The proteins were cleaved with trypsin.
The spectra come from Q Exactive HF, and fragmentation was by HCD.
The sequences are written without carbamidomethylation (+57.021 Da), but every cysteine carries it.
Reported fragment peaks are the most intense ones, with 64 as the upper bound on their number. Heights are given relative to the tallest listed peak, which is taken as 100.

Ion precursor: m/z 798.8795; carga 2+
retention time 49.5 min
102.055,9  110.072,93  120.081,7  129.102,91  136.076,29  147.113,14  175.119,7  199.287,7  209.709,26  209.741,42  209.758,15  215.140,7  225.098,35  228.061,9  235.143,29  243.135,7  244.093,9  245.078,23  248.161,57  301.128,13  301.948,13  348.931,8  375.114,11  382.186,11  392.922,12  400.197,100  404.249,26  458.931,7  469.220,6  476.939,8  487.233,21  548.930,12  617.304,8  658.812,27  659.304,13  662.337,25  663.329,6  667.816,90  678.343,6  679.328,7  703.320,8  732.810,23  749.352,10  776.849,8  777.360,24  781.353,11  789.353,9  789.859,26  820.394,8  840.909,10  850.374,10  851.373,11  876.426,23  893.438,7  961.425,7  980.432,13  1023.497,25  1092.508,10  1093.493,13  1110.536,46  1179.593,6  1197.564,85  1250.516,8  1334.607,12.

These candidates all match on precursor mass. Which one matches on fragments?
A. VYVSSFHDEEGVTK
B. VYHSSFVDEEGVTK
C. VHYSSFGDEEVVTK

B fits best.

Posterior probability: 99%
Peak annotations:
  147.113 y_1+
  248.161 y_2+
  404.249 y_4+
  662.337 y_6+
  777.360 y_7+
  876.426 y_8+
  1023.497 y_9+
  1110.536 y_10+
  1197.564 y_11+
  1334.607 y_12+
  667.816 y_12++
  749.352 y_13++
  400.197 b_3+
  487.233 b_4+
  820.394 b_7+
  1250.516 b_11+
  129.102 y_1-H2O+
  1092.508 y_10-H2O+
  1093.493 y_10-NH3+
  658.812 y_12-H2O++
  659.304 y_12-NH3++
  382.186 b_3-H2O+
  469.220 b_4-H2O+
  703.320 b_6-H2O+
  235.143 a_2+
  225.098 internal HS
  245.078 internal DE
  301.128 internal YH
  102.055 imm. E
  110.072 imm. H
  120.081 imm. F
  136.076 imm. Y